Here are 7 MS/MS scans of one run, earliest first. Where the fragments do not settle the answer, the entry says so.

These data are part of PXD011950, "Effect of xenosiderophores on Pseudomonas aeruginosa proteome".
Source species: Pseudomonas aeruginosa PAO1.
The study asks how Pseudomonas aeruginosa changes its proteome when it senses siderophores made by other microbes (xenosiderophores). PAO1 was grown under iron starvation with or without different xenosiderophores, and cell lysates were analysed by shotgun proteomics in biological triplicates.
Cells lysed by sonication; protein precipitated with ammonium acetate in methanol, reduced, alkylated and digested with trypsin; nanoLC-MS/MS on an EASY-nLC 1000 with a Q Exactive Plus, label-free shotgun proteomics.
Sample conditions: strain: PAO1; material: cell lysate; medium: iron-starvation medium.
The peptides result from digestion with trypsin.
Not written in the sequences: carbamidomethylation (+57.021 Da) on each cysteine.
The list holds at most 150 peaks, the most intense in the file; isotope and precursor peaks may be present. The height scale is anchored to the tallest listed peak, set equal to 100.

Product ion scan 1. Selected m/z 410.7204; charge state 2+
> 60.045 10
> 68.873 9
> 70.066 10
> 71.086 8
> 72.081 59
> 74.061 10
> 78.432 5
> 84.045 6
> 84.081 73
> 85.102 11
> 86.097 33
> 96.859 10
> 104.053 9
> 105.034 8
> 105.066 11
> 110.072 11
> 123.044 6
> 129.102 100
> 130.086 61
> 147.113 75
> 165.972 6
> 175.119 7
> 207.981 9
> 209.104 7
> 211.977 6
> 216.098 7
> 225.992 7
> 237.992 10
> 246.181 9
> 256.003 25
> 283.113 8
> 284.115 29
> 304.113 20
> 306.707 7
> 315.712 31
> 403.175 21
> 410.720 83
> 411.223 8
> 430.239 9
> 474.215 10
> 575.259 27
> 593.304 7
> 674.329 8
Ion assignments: y1 147.113, y2 246.181, b3 403.175, b4 474.215, b5 575.259, b6 674.329, y1-H2O 129.102, y1-NH3 130.086, precursor 2+ 410.720, immonium V 72.081, immonium T 74.061, immonium K-NH3 84.081, immonium M 104.053, precursor 2+ isotope 411.223
Best candidate: RMDATVK
Conf.: fair, 75%

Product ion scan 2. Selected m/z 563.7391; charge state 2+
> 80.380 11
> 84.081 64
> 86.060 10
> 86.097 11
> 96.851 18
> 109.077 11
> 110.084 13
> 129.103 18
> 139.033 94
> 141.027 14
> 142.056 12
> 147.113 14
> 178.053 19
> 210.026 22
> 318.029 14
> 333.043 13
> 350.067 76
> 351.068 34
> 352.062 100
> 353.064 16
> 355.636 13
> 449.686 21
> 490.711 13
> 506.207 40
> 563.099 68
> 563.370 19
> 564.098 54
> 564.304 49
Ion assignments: nothing assigned
Best candidate: not identified

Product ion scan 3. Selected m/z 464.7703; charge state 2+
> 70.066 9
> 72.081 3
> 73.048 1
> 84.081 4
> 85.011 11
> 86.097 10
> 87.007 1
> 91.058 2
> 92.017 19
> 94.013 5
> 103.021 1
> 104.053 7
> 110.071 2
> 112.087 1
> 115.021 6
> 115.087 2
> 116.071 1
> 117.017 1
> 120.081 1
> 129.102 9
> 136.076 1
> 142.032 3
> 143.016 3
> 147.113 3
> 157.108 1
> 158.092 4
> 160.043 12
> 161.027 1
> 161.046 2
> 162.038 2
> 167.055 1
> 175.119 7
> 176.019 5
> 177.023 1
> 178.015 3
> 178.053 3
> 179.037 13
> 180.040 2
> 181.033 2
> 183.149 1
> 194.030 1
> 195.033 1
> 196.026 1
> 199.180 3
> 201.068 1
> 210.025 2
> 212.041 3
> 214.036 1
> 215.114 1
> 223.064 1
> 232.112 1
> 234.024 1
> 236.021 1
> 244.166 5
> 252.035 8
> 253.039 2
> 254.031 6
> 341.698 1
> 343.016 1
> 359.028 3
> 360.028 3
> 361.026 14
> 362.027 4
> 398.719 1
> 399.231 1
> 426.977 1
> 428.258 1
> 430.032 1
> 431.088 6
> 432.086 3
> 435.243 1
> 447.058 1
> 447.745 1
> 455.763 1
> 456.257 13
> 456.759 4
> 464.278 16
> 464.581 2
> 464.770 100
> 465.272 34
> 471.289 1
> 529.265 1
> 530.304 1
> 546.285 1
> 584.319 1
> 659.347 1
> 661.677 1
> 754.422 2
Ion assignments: y1 175.119, y5 530.304, y6 659.347, b3 399.231, b5 584.319, b7 754.422, y1-H2O 157.108, y1-NH3 158.092, y2-NH3 215.114, precursor-H2O 2+ 455.763, precursor-NH3 2+ 456.257, precursor 2+ 464.770, immonium L/I 86.097, immonium R-NH3 112.087, precursor-NH3 2+ isotope 456.759, precursor 2+ isotope 465.272
Best candidate: RLEANLGR
Conf.: tentative, 50%

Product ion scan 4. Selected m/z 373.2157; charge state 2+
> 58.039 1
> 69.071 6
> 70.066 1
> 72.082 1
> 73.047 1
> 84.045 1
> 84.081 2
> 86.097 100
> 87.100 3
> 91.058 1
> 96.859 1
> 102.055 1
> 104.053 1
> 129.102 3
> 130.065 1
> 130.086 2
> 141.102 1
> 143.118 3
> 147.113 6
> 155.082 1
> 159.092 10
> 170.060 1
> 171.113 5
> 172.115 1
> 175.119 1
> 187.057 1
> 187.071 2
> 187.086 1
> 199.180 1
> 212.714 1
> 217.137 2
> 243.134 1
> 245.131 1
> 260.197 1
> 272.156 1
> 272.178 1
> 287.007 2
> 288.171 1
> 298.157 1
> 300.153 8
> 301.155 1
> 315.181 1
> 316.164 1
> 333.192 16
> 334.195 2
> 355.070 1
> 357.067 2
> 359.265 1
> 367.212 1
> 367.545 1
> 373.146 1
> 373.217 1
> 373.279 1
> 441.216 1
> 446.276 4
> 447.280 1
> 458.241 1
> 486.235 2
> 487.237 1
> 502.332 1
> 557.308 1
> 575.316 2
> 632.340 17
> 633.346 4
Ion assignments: y1 175.119, y3 333.192, y4 446.276, y5 575.316, y6 632.340, b2 171.113, b3 300.153, y3-H2O 315.181, y3-NH3 316.164, y5-H2O 557.308, a2 143.118, precursor 2+ 373.217, int GE 187.071, int EL 243.134, immonium E-H2O 84.045, immonium L/I 86.097, immonium E 102.055, immonium L/I isotope 87.100, b2 isotope 172.115, b3 isotope 301.155, y3 isotope 334.195, y4 isotope 447.280, y6 isotope 633.346
Best candidate: IGELSAR
Conf.: speculative, 30%
Alternative assignments: LGELSAR - speculative, 30%

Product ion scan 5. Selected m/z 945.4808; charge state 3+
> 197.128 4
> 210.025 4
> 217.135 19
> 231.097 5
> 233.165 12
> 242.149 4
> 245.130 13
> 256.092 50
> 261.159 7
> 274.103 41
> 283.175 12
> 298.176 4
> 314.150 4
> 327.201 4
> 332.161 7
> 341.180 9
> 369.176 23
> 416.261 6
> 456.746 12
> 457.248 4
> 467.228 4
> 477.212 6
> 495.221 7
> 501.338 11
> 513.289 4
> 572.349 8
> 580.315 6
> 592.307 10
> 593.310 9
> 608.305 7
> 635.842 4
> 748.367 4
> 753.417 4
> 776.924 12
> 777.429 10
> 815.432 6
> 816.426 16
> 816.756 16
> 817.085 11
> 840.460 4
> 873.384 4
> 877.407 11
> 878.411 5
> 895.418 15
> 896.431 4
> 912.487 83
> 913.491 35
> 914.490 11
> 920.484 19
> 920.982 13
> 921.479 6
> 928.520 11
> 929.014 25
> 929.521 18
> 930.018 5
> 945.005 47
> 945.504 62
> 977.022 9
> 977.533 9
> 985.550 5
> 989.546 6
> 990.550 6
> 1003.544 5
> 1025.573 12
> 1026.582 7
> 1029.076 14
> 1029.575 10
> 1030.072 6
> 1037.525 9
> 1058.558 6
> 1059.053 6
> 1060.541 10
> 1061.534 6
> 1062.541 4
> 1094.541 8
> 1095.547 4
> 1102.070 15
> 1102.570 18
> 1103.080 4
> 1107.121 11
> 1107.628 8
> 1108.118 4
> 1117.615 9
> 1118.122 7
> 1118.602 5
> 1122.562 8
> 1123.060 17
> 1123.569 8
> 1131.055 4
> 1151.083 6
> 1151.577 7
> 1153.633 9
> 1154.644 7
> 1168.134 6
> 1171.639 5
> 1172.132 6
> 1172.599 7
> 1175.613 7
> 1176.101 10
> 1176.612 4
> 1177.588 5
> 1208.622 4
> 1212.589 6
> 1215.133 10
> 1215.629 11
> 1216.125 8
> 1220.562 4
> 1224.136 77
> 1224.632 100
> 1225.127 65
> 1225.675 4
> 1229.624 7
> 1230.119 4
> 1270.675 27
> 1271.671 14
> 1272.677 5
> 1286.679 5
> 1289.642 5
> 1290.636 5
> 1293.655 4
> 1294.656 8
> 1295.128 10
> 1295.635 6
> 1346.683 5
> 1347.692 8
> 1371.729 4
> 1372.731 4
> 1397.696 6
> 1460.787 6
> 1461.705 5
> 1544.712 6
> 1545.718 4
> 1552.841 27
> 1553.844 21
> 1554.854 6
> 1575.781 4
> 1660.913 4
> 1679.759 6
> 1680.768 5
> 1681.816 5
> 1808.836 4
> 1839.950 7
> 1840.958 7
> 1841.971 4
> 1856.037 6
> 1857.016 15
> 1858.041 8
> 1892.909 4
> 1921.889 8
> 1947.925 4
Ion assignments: nothing assigned
Best candidate: unassigned

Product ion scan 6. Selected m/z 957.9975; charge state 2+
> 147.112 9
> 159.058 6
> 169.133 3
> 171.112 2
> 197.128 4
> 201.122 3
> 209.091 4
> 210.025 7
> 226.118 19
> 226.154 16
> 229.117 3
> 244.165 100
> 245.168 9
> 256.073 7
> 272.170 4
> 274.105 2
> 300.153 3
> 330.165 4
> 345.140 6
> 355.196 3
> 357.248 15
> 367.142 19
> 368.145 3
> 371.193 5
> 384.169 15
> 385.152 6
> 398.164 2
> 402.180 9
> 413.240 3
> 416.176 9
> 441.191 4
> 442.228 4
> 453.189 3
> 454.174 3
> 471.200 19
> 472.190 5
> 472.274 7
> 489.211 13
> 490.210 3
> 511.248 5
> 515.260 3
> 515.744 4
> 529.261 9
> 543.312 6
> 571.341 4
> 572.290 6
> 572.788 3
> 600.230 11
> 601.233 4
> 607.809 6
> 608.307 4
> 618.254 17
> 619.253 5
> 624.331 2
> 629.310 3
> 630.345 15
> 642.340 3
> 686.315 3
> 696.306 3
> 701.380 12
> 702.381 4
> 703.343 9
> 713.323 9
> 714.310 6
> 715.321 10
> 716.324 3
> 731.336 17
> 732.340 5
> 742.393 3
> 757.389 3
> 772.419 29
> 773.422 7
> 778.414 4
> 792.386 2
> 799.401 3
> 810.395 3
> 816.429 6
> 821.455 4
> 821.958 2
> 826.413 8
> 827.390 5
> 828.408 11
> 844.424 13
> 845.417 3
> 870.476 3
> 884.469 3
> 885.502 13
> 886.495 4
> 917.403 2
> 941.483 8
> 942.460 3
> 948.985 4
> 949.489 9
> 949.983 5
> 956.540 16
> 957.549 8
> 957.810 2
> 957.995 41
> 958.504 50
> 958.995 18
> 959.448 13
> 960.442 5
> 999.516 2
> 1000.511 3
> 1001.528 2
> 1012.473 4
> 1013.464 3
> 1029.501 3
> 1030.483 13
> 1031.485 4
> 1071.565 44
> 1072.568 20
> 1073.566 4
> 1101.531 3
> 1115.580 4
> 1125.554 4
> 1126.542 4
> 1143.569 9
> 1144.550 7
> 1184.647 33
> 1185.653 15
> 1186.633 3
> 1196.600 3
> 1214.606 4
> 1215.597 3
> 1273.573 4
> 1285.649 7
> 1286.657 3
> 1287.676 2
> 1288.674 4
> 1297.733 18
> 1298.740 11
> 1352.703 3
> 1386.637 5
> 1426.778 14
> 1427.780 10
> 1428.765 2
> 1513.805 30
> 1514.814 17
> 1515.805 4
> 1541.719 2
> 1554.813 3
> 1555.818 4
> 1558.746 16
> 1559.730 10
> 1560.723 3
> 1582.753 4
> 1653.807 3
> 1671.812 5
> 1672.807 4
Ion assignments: nothing assigned
Best candidate: unknown

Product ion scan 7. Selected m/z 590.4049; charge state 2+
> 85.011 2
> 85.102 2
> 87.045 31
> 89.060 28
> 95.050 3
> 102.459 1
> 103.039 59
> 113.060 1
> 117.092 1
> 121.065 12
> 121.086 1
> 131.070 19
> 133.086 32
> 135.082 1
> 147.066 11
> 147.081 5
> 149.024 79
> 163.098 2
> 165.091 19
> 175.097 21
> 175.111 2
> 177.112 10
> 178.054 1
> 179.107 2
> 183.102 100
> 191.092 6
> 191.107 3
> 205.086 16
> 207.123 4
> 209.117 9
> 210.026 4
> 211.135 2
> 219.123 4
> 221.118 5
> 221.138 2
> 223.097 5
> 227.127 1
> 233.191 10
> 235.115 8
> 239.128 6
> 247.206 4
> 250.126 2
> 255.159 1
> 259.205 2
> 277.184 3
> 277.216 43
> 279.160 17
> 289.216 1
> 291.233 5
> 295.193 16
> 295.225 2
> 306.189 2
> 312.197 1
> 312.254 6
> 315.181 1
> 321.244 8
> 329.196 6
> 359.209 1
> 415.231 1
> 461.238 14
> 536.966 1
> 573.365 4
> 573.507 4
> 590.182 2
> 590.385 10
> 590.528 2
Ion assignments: nothing assigned
Best candidate: unidentified